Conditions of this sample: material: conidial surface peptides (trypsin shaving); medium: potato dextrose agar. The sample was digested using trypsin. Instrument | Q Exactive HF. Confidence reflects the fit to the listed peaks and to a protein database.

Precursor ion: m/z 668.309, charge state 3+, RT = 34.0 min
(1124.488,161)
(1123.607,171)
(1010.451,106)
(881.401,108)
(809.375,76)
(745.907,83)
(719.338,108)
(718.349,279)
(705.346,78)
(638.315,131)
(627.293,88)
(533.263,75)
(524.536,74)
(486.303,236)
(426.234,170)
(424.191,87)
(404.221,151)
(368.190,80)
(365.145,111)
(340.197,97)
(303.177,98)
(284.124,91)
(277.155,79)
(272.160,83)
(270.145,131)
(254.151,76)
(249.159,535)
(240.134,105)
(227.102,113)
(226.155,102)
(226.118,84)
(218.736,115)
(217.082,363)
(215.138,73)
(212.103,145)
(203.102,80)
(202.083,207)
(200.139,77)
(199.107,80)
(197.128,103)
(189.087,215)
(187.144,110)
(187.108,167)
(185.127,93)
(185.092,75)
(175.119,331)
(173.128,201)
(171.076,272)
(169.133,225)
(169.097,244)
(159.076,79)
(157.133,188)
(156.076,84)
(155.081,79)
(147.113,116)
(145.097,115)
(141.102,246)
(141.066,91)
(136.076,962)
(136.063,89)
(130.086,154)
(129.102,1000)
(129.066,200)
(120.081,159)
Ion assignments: 136.08: immonium Y, 217.08: b2, 175.12: y1, 718.35: y7, 189.09: a2, 1124.49: y10, 404.22: y4, 365.15: internal SNY, 881.40: y8, 1010.45: y9, 303.18: y3, 533.26: y5
Best candidate: TDVSNYAKNEYGQETGAR (0.99)
Chemical formula: C83H127N25O33
Calculated mass: 2001.9028 Da
Explained intensity: 28%
Backbone bonds with an ion: 9 of 17
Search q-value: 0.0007
Observed mass: 2001.905 Da
Specificity: one end was not made by the enzyme